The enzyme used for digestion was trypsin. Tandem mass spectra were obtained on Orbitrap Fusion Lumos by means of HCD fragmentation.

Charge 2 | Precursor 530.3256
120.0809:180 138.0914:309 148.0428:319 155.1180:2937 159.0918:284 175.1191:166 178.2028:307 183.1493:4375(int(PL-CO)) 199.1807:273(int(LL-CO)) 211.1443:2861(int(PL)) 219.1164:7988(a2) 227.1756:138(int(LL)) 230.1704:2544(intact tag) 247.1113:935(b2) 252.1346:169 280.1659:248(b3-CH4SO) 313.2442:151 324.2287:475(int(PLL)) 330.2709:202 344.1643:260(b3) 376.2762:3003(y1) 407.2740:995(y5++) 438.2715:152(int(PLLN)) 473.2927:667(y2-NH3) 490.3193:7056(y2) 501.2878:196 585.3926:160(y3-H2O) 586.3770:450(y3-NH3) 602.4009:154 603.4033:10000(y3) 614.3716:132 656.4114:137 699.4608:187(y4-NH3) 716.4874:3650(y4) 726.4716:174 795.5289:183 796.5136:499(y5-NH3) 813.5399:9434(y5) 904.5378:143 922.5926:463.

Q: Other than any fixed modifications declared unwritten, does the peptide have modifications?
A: Yes, this peptide carries oxidation on M1 and a TMT 6/10/11-plex tag on K7.

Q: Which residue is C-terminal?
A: Residue: lysine (K).

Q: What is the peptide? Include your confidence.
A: M[+15.9949]VPLLNK[+229.1629], probability 0.99

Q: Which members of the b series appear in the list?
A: b2 and b3.